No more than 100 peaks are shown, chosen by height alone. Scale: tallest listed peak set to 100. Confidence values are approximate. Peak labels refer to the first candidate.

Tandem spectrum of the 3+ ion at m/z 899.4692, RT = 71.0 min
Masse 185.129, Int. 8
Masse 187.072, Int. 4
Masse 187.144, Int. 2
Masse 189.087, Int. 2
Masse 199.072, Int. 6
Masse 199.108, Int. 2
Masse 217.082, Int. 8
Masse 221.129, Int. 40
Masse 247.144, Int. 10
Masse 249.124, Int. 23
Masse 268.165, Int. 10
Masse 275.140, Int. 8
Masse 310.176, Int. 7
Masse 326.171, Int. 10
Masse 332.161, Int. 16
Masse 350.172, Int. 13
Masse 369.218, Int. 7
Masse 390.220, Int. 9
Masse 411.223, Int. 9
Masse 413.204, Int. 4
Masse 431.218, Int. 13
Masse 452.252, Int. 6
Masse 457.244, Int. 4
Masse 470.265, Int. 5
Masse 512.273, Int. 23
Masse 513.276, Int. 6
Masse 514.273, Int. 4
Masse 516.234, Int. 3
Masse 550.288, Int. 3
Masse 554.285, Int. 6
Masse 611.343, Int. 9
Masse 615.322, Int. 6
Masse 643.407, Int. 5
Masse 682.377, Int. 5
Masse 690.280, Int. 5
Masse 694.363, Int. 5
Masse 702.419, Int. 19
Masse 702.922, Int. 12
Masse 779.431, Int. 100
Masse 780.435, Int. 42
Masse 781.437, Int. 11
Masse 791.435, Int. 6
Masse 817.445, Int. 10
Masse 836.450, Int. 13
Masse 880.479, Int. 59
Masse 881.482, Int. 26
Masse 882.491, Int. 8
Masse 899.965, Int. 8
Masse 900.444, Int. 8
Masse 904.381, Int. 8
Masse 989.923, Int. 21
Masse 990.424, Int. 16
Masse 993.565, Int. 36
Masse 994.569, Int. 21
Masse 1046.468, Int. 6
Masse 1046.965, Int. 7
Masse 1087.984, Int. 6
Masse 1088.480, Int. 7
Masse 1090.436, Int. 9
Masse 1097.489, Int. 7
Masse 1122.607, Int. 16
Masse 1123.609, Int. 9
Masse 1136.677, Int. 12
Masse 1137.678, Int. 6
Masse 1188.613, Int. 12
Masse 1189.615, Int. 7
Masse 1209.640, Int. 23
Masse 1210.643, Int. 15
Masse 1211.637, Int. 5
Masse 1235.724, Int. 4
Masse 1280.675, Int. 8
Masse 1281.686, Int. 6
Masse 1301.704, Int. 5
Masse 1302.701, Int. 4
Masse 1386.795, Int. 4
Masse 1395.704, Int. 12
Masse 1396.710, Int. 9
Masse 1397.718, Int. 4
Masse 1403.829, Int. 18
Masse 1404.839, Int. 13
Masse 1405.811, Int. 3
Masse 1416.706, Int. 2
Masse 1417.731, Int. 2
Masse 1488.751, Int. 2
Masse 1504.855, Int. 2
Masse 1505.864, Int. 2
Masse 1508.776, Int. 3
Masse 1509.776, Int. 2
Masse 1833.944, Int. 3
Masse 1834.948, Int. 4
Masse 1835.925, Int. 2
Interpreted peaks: y(2) +YK at 310.176; y(3) +T at 411.223; y(4) +T at 512.273; y(5) +V at 611.343; y(6) +A at 682.377; y(7) +P at 779.431; y(7)++ at 390.220; y(8) +T at 880.479; y(9) +L at 993.565; y(10) +E at 1122.607; y(11) +S at 1209.640; y(12) +A at 1280.675; y(13) +D at 1395.704; y(14) +I at 1508.776; y(17) +PEV at 1833.944; b(2) +TF at 249.124; b(3) +T at 350.172; b(5) +VT at 550.288; b(10) at 1188.613; b(11) +I at 1301.704; b(3)-H2O at 332.161; a(2) at 221.129; int DA at 187.072; int SE-CO at 189.087; int SE-H2O at 199.072; int TP at 199.108; int SE at 217.082; int PAV at 268.165; int PEV at 326.171; int TVTE at 431.218; int PAVTT at 470.265; int PEVID at 554.285; y(4) iso1 at 513.276; y(7) iso1 at 780.435; y(7) iso2 at 781.437; y(8) iso1 at 881.482; y(8) iso2 at 882.491; y(9) iso1 at 994.569; y(10) iso1 at 1123.609; b(10) iso1 at 1189.615; y(11) iso1 at 1210.643; y(11) iso2 at 1211.637; y(12) iso1 at 1281.686; b(11) iso1 at 1302.701; y(13) iso1 at 1396.710; y(13) iso2 at 1397.718; y(14) iso1 at 1509.776; y(17) iso1 at 1834.948
What it could be:
* TFTVTEK(prop)PEVIDASELTPAVTTYK	probable, 90%
Chemical formula: C122H194N26O42
Theoretical neutral mass: 2695.3844 Da
Error: +0.5 ppm
Share of listed intensity explained: 69%
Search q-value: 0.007
Protein match: Immunoglobulin G-binding protein G (spg, P06654)
Location: 277-300

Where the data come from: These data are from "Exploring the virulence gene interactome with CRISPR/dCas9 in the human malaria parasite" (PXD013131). Sample origin: Plasmodium falciparum 3D7. Digested with trypsin. Tandem mass spectra were obtained on Q Exactive HF-X by means of HCD fragmentation.